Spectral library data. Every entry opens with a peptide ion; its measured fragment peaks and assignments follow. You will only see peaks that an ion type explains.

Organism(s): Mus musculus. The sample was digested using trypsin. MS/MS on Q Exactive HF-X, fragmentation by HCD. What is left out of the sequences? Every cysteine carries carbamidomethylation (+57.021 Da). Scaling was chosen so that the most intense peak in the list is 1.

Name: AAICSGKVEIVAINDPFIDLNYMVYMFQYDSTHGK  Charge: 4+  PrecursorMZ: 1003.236
120.081	0.339 [immonium F]
136.076	0.445 [immonium Y]
147.113	0.177 [y1]
157.134	0.266 [internal AI-CO]
185.129	0.242 [internal AI]
217.134	0.373 [internal PF-CO]
228.134	0.179 [internal IN]
230.078	0.156 [internal ND]
245.129	0.475 [internal PF]
256.166	0.263 [b3]
341.193	0.220 [y3]
343.162	0.382 [internal IND]
358.213	0.186 [internal PFI]
360.156	0.158 [internal DPF]
414.197	0.310 [internal AIND]
458.732	0.386 [b9++]
473.240	0.462 [internal DPFI]
515.274	0.764 [b10++]
529.274	0.416 [y5]
564.809	0.832 [b11++]
586.325	0.227 [internal PFIDL]
600.327	0.661 [b12++]
644.301	0.286 [y6]
700.368	0.179 [internal PFIDLN]
771.402	0.175 [b15++]
787.415	0.232 [b8]
807.362	0.402 [y7]
823.715	0.279 [y20+++]
916.457	0.724 [b9]
935.418	0.321 [y8]
1029.542	1.000 [b10]
1056.464	0.200 [y17++]
1082.492	0.571 [y9]
1113.011	0.217 [y18++]
1128.608	0.493 [b11]
1199.645	0.767 [b12]
1213.532	0.428 [y10]
1235.065	0.779 [y20++]
1349.604	0.190 [y22++]
1376.599	0.727 [y11]
1475.670	0.265 [y12]
1541.798	0.172 [b15]
1606.705	0.207 [y13]
How sure: high, 99%

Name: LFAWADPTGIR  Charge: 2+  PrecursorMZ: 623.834
120.081	0.848 [immonium F]
159.092	0.209 [immonium W]
175.119	0.167 [y1]
233.165	0.690 [a2]
261.160	0.613 [b2]
332.197	0.233 [b3]
543.326	1.000 [y5]
658.354	0.267 [y6]
729.391	0.507 [y7]
915.468	0.407 [y8]
986.505	0.578 [y9]
How sure: high, 99%

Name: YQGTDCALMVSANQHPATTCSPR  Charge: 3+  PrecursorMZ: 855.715
136.076	1.000 [immonium Y]
175.120	0.167 [y1]
275.103	0.234 [b2-NH3]
292.129	0.613 [b2]
349.151	0.140 [b3]
713.831	0.434 [y13++]
763.359	0.243 [y14++]
828.884	0.423 [y15++]
885.426	0.329 [y16++]
889.420	0.835 [y8]
920.945	0.188 [y17++]
1000.951	0.219 [y18++]
1026.477	0.174 [y9]
1058.478	0.180 [y19++]
1128.996	0.142 [y21-NH3++]
1137.510	0.606 [y21++]
1426.654	0.152 [y13]
How sure: high, 99%